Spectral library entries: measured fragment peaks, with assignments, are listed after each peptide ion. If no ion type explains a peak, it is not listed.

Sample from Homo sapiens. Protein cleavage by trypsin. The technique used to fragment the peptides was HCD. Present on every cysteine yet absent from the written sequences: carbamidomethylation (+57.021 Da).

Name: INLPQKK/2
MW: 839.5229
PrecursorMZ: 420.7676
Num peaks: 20
129.102 22 y1-18
130.086 5 y1-17
147.113 13 y1
183.149 16 internal-LP-28
200.139 12 a2
211.108 13 b2-17
211.144 2 internal-LP
226.118 18 internal-PQ
228.134 86 b2
257.197 4 y2-18
275.207 13 y2
341.218 6 b3
354.211 18 internal-PQK
364.229 16 y6(2+)
403.263 3 y3
412.254 5 precursor-17(2+)
500.318 100 y4
613.401 44 y5
710.422 18 y6-17
727.449 51 y6
ID confidence: almost certain

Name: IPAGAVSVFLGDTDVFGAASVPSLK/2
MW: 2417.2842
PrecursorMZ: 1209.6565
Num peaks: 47
147.113 3 y1
169.097 4 internal-PA
183.149 4 a2
185.092 3 internal-PS
211.145 6 b2
226.119 12 internal-PAG
260.198 7 y2
282.181 4 b3
297.156 44 internal-PAGA
339.202 5 b4
347.229 5 y3
357.212 3 internal-AVSV
382.245 9 a5
396.225 56 internal-PAGAV
410.240 19 b5
426.272 9 y4-18
444.282 100 y4
481.315 15 a6
483.257 10 internal-PAGAVS
509.309 23 b6
543.356 8 y5
578.330 19 b7-18
596.340 9 b7
630.387 13 y6
667.416 4 a8
677.398 12 b8-18
695.409 12 b8
701.419 14 y7
772.458 4 y8
814.486 3 a9
824.468 8 b9-18
829.477 12 y9
842.479 15 b9
955.561 8 b10
976.546 12 y10
1075.620 6 y11
1190.644 4 y12
1291.687 8 y13
1343.696 4 b14
1406.719 6 y14
1442.750 3 b15
1443.756 3 b15+i
1463.740 29 y15
1576.827 14 y16
1723.898 20 y17
1822.958 5 y18
1910.008 10 y19
ID confidence: highly likely